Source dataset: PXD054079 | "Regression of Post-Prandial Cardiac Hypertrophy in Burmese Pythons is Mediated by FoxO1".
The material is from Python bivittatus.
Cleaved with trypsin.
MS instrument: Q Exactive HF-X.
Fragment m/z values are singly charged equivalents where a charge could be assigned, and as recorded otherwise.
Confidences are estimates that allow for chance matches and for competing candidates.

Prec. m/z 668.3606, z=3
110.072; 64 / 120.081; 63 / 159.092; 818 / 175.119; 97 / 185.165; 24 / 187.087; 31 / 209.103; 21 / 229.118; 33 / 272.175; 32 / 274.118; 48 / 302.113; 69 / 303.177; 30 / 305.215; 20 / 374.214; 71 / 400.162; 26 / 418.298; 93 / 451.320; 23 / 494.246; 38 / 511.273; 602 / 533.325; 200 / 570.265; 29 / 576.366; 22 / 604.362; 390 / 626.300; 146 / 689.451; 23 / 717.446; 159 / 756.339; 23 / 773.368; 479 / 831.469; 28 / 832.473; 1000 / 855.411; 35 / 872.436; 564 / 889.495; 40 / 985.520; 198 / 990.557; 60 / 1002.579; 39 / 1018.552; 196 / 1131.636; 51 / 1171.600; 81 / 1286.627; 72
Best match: (tmtpro)-IDAIDWLVFDHAQR (99%)
PTMs: a TMTpro tag on the N-terminus; Formula: C86[13C]7H140N22[15N]2O25; Monoisotopic mass: 2002.0597 Da; Mass error: +0.1 ppm; From protein: Nuclear pore complex protein (NUP107, A0A9F2KUB7); Location: 661-674; Neutral mass: 2002.060 Da
Annotated peaks: 832.473 b5+ | 159.092 imm(W) | 511.273 y4+ | 872.436 y7+ | 773.368 y6+ | 604.362 b3+ | 533.325 b2+ | 985.520 y8+ | 1018.552 b6+ | 717.446 b4+ | 626.300 y5+ | 175.119 y1+ | 418.298 b1+ | 1171.600 y9+ | 1286.627 y10+ | 374.214 y3+ | 302.113 internal-DW | 110.072 imm(H) | 120.081 imm(F) | 990.557 a6+ | 1131.636 b7+ | 274.118 internal-DW-CO | 494.246 y4-NH3+ | 855.411 y7-NH3+ | 229.118 internal-ID | 303.177 y2+ | 400.162 internal-FDH | 756.339 y6-NH3+ | 689.451 a4+ | 576.366 a3+ | 209.103 internal-HA | 305.215 intact tag